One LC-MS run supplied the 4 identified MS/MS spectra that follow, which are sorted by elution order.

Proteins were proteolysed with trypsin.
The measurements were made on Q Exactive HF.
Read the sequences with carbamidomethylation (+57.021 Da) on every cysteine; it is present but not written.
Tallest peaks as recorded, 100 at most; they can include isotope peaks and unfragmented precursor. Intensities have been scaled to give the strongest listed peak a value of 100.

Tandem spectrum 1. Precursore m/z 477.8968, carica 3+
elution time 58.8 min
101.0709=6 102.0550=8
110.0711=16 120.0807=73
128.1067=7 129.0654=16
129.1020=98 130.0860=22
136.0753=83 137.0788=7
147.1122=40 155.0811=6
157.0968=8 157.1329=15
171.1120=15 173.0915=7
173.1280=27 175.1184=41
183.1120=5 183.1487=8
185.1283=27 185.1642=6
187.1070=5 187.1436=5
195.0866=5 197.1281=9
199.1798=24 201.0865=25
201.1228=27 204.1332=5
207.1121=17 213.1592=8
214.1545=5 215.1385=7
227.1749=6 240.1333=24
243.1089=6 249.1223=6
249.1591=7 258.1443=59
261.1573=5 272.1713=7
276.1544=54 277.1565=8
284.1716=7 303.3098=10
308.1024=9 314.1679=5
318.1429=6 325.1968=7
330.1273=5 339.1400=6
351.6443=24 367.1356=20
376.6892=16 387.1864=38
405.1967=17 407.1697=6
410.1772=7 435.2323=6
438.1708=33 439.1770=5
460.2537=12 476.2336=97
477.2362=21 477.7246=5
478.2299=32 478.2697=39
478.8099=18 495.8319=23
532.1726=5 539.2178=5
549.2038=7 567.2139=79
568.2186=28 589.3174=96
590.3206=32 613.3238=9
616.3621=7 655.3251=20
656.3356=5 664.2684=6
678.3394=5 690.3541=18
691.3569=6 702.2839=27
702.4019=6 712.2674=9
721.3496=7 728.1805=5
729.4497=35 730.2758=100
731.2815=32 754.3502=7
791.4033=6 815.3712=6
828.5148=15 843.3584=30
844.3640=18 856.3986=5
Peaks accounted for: imm. E 102.0550 | imm. H 110.0711 | y1-H2O 129.1020 | y1-NH3 130.0860 | imm. Y 136.0753 | imm. Y isotope 137.0788 | y1 147.1122 | internal LA-CO 157.1329 | internal AE-CO 173.0915 | internal LA 185.1283 | internal GH 195.0866 | internal LL-CO 199.1798 | internal AE 201.0865 | internal LL 227.1749 | y2-H2O 258.1443 | y2 276.1544 | y2 isotope 277.1565 | internal LAE 314.1679 | internal AEE 330.1273 | a4 339.1400 | b4 367.1356 | y3-H2O 387.1864 | y3 405.1967 | a5 410.1772 | b5 438.1708 | b5 isotope 439.1770 | y4 476.2336 | internal AEYL 477.2362 | a6 539.2178 | b6-H2O 549.2038 | b6 567.2139 | b6 isotope 568.2186 | y5 589.3174 | y5 isotope 590.3206 | a7 702.2839 | y6 702.4019 | b7-H2O 712.2674 | b7 730.2758 | b7 isotope 731.2815 | a8 815.3712 | b8 843.3584 | b8 isotope 844.3640
Putative IDs: {"DGGHAEYLLAEEK": 0.99}
PTMs: none | Error: +0.6 ppm | Share of listed intensity explained: 62% | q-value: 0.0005

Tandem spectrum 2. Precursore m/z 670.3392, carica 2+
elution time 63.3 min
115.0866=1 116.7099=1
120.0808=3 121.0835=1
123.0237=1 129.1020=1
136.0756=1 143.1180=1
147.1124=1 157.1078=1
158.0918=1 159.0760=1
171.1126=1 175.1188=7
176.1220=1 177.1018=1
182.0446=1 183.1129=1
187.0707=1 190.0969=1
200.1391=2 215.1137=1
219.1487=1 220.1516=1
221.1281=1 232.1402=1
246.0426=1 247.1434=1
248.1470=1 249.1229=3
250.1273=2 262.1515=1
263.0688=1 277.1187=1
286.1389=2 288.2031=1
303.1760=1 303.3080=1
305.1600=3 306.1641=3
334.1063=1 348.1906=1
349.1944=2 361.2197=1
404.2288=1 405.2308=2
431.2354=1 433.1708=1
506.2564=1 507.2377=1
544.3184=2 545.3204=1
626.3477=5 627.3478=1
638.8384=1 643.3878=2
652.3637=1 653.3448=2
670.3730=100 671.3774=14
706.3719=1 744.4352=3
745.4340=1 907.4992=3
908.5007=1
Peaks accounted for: imm. Y 136.0756 | a2 143.1180 | y1-H2O 157.1078 | y1-NH3 158.0918 | b2 171.1126 | y1 175.1188 | y1 isotope 176.1220 | y2-NH3 215.1137 | y2 232.1402 | b3 286.1389 | y3 303.1760 | internal ADM[Oxidation] 334.1063 | y4 431.2354 | b4 433.1708 | y5 544.3184 | y5 isotope 545.3204 | y6 643.3878 | y7 744.4352 | y7 isotope 745.4340 | y8 907.4992 | y8 isotope 908.5007
Putative IDs: {"VADM[Oxidation]YTVLQAGR": 0.99}
PTMs: oxidation on M4 | Error: +2.7 ppm | Share of listed intensity explained: 16% | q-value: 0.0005

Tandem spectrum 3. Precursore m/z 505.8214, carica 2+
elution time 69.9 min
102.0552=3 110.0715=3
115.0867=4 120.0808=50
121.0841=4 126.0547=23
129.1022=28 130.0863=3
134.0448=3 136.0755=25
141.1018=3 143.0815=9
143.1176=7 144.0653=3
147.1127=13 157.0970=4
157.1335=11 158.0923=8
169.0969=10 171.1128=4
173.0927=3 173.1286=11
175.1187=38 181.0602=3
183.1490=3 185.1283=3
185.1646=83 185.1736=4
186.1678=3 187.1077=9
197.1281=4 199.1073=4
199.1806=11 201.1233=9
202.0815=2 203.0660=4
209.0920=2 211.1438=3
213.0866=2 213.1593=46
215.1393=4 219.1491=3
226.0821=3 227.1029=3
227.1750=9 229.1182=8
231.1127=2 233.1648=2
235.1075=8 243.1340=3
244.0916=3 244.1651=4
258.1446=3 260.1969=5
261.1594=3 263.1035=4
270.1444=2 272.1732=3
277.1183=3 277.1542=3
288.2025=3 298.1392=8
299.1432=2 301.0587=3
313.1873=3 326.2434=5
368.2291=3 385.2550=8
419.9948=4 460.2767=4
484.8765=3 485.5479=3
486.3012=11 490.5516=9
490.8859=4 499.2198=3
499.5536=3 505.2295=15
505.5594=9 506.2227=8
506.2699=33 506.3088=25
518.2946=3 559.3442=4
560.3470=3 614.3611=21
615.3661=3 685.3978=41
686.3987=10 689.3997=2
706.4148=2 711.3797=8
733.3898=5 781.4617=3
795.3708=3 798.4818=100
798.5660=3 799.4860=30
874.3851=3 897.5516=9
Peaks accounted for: internal LA-CO 157.1335 | y1-NH3 158.0923 | internal TP-CO 171.1128 | y1 175.1187 | internal PI-CO 183.1490 | internal LA 185.1283 | a2 185.1646 | a2 isotope 186.1678 | internal TP 199.1073 | internal PI 211.1438 | b2 213.1593 | y2 288.2025 | internal LAQ 313.1873 | b3 326.2434 | y3-NH3 368.2291 | y3 385.2550 | y4 486.3012 | y5 614.3611 | y5 isotope 615.3661 | y6 685.3978 | y6 isotope 686.3987 | b7-NH3 706.4148 | y7-NH3 781.4617 | y7 798.4818 | y7 isotope 799.4860 | y8 897.5516
Putative IDs: {"IVLAQTPIR": 0.99}
PTMs: none | Error: -0.2 ppm | Share of listed intensity explained: 47% | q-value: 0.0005

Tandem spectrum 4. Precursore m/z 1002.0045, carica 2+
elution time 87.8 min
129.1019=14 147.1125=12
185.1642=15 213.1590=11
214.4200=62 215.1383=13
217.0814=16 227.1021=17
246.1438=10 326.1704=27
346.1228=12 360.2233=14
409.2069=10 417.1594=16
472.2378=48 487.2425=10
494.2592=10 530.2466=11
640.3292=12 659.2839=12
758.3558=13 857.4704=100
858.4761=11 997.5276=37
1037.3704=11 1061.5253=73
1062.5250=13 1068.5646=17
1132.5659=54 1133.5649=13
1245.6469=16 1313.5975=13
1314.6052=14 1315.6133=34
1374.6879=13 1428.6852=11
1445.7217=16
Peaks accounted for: y1-H2O 129.1019 | y1 147.1125 | a2 185.1642 | b2 213.1590 | internal TD 217.0814 | internal PE 227.1021 | internal TDE 346.1228 | y4 360.2233 | internal TDEA 417.1594 | b7 758.3558 | y9 857.4704 | y9 isotope 858.4761 | y11-CH4SO 997.5276 | y11 1061.5253 | y11 isotope 1062.5250 | y12-CH4SO 1068.5646 | y12 1132.5659 | y12 isotope 1133.5649 | y13 1245.6469 | y14 1374.6879 | y15 1445.7217
Putative IDs: {"LVTDEAELAGM[Oxidation]PESALAAAK": 0.90}
PTMs: oxidation on M11 | Error: +0.8 ppm | Share of listed intensity explained: 62% | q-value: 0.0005